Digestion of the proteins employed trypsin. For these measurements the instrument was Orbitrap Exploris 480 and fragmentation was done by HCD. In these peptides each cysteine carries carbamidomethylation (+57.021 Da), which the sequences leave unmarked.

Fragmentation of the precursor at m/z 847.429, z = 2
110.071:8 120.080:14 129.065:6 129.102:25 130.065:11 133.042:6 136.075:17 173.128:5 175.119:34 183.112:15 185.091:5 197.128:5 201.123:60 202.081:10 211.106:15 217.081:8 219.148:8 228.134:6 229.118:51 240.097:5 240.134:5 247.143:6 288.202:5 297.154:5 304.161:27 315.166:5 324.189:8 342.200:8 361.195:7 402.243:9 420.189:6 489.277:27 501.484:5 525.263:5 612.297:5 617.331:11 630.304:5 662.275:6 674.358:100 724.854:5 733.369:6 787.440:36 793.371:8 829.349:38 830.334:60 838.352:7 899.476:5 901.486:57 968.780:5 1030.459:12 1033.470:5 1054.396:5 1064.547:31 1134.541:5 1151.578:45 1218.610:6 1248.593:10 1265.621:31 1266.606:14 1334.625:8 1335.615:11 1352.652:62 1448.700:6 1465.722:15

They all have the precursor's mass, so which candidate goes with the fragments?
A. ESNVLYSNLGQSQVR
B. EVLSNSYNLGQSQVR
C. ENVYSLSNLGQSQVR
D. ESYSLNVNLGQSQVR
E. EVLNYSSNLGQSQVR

Answer: B
Matched b and y ion counts: 10 for A, 16 for B, 8 for C, 9 for D and 13 for E.

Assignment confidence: confident, 99%
Ions assigned: {"y1": 175.119, "y3": 402.243, "y4": 489.277, "y5": 617.331, "y6": 674.358, "y7": 787.440, "y8": 901.486, "y9": 1064.547, "y10": 1151.578, "y11": 1265.621, "y12": 1352.652, "y13++": 733.369, "b2": 229.118, "b3": 342.200, "b6": 630.304, "b7": 793.371, "y10-NH3": 1134.541, "y11-NH3": 1248.593, "y12-NH3": 1335.615, "y13-NH3": 1448.700, "y13-NH3++": 724.854, "b2-H2O": 211.106, "b3-H2O": 324.189, "b5-H2O": 525.263, "b6-H2O": 612.297, "a2": 201.123, "int(SN)": 202.081, "int(NL)": 228.134, "int(LSN-H2O)": 297.154, "int(LSN)": 315.166, "imm. Y": 136.075}